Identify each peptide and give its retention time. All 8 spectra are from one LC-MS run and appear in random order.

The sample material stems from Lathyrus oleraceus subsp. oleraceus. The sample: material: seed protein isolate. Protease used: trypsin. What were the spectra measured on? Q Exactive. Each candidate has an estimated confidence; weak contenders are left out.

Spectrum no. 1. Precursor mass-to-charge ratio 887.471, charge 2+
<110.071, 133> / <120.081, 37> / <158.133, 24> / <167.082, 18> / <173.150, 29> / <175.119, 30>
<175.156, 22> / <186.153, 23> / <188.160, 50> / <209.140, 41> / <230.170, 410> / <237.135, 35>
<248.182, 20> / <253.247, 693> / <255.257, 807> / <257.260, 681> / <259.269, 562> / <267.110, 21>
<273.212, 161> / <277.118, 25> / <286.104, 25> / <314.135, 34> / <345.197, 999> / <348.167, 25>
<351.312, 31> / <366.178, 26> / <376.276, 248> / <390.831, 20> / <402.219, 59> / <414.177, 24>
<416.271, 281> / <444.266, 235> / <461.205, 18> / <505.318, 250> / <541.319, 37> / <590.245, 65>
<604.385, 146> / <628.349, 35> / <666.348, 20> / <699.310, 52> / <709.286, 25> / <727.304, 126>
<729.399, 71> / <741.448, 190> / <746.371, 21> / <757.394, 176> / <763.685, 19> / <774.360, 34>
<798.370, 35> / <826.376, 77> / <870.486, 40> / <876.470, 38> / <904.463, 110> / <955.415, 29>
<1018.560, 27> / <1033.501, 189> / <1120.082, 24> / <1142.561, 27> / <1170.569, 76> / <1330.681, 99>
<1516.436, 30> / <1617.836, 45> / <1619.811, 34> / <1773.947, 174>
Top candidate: (tmt)-DVPSEFEHVEK(tmt), 0.90
Ion assignments: 345.197: b1, 230.170: whole tag, 416.271: a2, 505.318: y2, 376.276: y1, 444.266: b2, 741.448: y4, 1033.501: b7, 757.394: b5, 1773.947: p, 604.385: y3, 110.071: H immonium, 727.304: internal PSEFEH, 904.463: b6, 1330.681: y9, 1170.569: b8, 729.399: a5, 590.245: internal PSEFE, 209.140: internal HV-CO, 870.486: y5, 876.470: a6, 120.081: F immonium, 541.319: b3, 237.135: internal HV, 628.349: b4, 314.135: internal PSE, 1142.561: a8, 366.178: internal EHV, 348.167: internal EHV-H2O, 277.118: internal EF, 414.177: internal FEH, 267.110: internal EH, 461.205: internal PSEF
Recorded at 45.0 min

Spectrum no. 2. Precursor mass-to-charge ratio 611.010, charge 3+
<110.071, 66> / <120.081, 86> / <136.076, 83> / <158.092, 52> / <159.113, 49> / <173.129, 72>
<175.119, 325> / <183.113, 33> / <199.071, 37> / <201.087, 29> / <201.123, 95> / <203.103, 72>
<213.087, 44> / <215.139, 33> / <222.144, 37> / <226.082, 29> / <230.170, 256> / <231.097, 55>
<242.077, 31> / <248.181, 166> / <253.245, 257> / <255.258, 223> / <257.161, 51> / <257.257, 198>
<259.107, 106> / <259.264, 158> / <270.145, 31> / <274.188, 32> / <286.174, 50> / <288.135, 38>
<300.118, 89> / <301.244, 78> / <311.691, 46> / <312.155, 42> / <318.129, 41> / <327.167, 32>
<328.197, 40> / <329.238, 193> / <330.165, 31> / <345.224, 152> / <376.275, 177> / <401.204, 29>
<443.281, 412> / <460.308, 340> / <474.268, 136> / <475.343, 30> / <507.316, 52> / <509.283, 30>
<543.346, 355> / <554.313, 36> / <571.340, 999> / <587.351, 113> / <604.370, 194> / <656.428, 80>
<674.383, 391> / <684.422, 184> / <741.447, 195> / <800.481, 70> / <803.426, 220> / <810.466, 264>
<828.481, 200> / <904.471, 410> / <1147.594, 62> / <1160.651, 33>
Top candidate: (tmt)-VNQIGSVTESIEAVR, 0.99
Ion assignments: 571.340: b3, 443.281: b2, 904.471: y8, 674.383: y6, 543.346: a3, 175.119: y1, 810.466: b6-H2O, 230.170: whole tag, 803.426: y7, 828.481: b6, 741.447: b5, 329.238: b1, 684.422: b4, 345.224: y3, 474.268: y4, 587.351: y5, 201.123: internal VT, 300.118: internal TES-H2O, 656.428: a4, 301.244: a1, 203.103: internal TE-CO, 173.129: internal VT-CO, 800.481: a6, 1147.594: y11, 231.097: internal TE, 158.092: y1-NH3, 257.161: y2-NH3, 213.087: internal TE-H2O, 312.155: internal VTE-H2O, 318.129: internal TES, 328.197: y3-NH3, 554.313: b3-NH3, 183.113: internal VT-H2O, 274.188: y2, 330.165: internal VTE, 201.087: internal EA, 401.204: internal SIEA
Recorded at 58.8 min

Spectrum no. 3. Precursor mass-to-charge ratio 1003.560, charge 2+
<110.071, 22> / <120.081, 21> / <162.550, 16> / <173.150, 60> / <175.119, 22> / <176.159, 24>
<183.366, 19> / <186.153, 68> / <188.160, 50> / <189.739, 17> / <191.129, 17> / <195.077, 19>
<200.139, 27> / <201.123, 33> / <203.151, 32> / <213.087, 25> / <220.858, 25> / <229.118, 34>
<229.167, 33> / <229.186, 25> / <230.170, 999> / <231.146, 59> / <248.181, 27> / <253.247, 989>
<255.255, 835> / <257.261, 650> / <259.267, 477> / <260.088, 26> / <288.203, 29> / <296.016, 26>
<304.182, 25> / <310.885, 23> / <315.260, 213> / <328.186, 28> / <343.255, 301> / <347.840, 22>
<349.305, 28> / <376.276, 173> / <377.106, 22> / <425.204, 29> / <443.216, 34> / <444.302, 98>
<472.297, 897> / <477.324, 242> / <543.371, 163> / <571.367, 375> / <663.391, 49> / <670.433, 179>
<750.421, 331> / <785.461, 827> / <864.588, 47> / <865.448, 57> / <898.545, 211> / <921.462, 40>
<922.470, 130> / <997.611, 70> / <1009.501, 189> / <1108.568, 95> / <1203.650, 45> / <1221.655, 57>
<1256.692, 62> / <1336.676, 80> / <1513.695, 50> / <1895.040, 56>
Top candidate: (tmt)-IEVVDLVSGDSGETK(tmt), 0.99
Ion assignments: 230.170: whole tag, 472.297: b2, 785.461: b5, 571.367: b3, 750.421: y5, 343.255: b1, 477.324: y2, 315.260: a1, 898.545: b6, 1009.501: y8, 670.433: b4, 376.276: y1, 543.371: a3, 922.470: y7, 444.302: a2, 1108.568: y9, 1336.676: y11, 997.611: b7, 1256.692: b10, 865.448: y6, 1221.655: y10, 663.391: y4, 1203.650: y10-H2O, 229.118: internal EV, 443.216: internal EVVD, 201.123: internal EV-CO, 328.186: internal EVV, 260.088: internal SGD
Recorded at 68.0 min

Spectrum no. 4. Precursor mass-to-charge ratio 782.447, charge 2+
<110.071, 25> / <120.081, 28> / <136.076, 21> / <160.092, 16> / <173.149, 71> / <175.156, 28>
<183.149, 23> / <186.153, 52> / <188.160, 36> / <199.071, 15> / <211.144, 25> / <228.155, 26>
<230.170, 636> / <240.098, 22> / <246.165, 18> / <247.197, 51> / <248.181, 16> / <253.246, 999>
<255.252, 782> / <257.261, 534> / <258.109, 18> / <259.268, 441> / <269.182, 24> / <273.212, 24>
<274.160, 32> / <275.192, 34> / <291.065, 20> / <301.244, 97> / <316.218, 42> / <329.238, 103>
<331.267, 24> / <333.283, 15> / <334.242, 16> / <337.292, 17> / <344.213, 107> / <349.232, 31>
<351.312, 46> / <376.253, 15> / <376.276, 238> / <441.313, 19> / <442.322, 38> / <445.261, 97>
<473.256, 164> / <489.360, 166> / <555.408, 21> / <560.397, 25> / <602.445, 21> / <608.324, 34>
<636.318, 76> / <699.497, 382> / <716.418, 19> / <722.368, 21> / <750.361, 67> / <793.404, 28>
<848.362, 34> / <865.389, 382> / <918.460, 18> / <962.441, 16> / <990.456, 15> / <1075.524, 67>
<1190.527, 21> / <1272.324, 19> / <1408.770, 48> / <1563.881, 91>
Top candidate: (tmt)-NEYNDPILK(tmt), 0.99
Ion assignments: 230.170: whole tag, 865.389: b5, 699.497: y4, 376.276: y1, 489.360: y2, 473.256: b2, 344.213: b1, 445.261: a2, 1563.881: p, 636.318: b3, 1075.524: b7, 750.361: b4, 316.218: a1, 608.324: a3, 848.362: b5-NH3, 722.368: a4, 602.445: y3, 136.076: Y immonium, 962.441: b6
Recorded at 47.4 min

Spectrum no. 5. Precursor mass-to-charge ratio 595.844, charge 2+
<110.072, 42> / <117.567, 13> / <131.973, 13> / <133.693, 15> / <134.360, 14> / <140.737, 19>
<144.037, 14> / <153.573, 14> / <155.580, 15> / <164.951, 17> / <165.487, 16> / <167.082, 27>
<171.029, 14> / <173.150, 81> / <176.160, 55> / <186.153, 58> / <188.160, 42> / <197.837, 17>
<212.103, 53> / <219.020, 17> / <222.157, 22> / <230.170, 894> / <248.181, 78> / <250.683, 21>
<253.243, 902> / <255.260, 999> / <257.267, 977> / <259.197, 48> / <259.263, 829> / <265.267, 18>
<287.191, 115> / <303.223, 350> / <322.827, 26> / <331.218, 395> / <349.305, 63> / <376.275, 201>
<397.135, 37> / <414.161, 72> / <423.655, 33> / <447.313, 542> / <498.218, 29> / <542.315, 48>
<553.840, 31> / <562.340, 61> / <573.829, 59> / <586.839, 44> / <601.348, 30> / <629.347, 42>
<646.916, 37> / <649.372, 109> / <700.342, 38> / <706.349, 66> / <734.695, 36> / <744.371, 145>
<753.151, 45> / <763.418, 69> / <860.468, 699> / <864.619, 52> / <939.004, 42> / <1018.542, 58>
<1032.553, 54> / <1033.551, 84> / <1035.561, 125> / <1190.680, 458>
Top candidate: (tmt)-TPNSDAK(tmt), 0.99
Ion assignments: 230.170: whole tag, 860.468: y6, 447.313: y2, 1190.680: p, 331.218: b1, 303.223: a1, 376.275: y1, 744.371: b5, 649.372: y4, 414.161: internal PNSD, 763.418: y5, 562.340: y3, 542.315: b3, 586.839: p-H2O^2+, 629.347: b4, 601.348: a4
Recorded at 21.4 min

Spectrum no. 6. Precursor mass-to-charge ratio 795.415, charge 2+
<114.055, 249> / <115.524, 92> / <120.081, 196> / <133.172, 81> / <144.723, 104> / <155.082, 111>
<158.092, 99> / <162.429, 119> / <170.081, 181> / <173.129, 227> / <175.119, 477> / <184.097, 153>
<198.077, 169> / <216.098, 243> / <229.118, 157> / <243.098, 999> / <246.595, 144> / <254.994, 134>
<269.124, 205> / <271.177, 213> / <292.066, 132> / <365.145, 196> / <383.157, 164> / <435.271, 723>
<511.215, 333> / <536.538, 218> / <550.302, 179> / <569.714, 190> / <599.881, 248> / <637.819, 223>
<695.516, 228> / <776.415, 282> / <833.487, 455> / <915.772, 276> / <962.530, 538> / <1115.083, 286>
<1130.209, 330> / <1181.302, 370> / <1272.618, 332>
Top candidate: (ac)-AEANTVEGILDFLR, 0.99
Ion assignments: 243.098: b2, 435.271: y3, 962.530: y8, 175.119: y1, 833.487: y7, 511.215: b5-H2O, 114.055: b1, 216.098: internal NT, 271.177: y2-NH3, 120.081: F immonium, 550.302: y4, 229.118: internal VE, 158.092: y1-NH3
Recorded at 101.0 min

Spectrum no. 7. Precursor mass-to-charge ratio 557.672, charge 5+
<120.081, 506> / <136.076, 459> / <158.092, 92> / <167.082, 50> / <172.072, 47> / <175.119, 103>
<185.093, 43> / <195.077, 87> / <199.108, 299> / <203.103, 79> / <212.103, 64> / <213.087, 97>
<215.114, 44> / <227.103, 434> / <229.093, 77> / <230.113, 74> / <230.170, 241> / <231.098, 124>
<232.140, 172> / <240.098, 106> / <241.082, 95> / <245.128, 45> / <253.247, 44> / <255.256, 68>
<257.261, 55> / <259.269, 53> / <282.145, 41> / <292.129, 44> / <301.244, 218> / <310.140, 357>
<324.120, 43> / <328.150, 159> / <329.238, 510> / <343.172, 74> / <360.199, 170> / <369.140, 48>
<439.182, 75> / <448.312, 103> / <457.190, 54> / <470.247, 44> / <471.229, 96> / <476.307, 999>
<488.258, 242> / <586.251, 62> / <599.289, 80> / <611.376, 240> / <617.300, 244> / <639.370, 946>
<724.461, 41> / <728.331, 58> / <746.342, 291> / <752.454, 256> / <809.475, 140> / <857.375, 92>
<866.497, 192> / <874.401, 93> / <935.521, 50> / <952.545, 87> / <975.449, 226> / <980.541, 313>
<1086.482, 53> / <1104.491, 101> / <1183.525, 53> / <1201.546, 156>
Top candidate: (tmt)-VFYLGGNPETEFPETQEEQQGR, 0.99
Ion assignments: 476.307: b2, 639.370: b3, 329.238: b1, 120.081: F immonium, 136.076: Y immonium, 227.103: internal PE, 310.140: internal PET-H2O, 980.541: b7, 199.108: internal PE-CO, 746.342: y6, 752.454: b4, 617.300: y5, 488.258: y4, 230.170: whole tag, 611.376: a3, 975.449: y8, 301.244: a1, 866.497: b6, 232.140: y2, 360.199: y3, 328.150: internal PET, 1201.546: y10, 809.475: b5, 231.098: internal ET, 448.312: a2, 175.119: y1, 1104.491: y9, 213.087: internal ET-H2O, 471.229: y4-NH3, 874.401: y7, 857.375: y7-NH3, 158.092: y1-NH3, 952.545: a7, 599.289: y5-H2O, 203.103: internal ET-CO, 229.093: internal GGN, 230.113: internal TQ, 343.172: y3-NH3, 212.103: internal NP, 728.331: y6-H2O, 457.190: internal PETE, 1183.525: y10-H2O, 1086.482: y9-H2O, 172.072: internal GN, 245.128: internal FP, 470.247: y4-H2O, 215.114: y2-NH3, 724.461: a4
Recorded at 67.5 min

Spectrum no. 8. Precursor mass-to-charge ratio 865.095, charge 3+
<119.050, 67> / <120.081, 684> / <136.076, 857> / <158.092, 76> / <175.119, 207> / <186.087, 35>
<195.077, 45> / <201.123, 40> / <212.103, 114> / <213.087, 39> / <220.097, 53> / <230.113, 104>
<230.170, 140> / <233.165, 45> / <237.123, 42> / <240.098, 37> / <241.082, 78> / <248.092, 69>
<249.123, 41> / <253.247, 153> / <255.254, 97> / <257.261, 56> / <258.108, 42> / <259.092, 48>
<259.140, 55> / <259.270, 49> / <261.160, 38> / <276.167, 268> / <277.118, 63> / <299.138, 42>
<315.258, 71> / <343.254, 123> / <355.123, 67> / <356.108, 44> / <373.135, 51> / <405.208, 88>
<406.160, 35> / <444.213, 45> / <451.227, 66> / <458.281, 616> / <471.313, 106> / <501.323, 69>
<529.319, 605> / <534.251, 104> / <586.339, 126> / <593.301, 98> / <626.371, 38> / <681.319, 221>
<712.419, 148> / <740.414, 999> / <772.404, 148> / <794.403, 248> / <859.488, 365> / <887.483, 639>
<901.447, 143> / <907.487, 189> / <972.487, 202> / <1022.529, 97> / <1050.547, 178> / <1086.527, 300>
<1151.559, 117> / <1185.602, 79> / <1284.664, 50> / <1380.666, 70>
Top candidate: (tmt)-LDAPNFYYTQEDILFEETR, 0.99
Ion assignments: 740.414: b5, 136.076: Y immonium, 120.081: F immonium, 887.483: b6, 458.281: b2, 529.319: b3, 859.488: a6, 276.167: y2, 794.403: y6, 681.319: y5, 175.119: y1, 907.487: y7, 1050.547: b7, 712.419: a5, 230.170: whole tag, 343.254: b1, 1151.559: y9, 212.103: internal PN, 534.251: y4, 230.113: internal TQ, 405.208: y3, 241.082: internal EE-H2O, 158.092: y1-NH3, 315.258: a1, 1380.666: y11, 501.323: a3, 355.123: internal QED-H2O, 277.118: internal FE, 259.140: y2-NH3, 373.135: internal QED, 259.092: internal EE, 233.165: internal LF-CO, 258.108: internal QE, 249.123: internal FE-CO, 261.160: internal LF, 626.371: b4, 240.098: internal QE-H2O, 406.160: internal FEE
Recorded at 80.7 min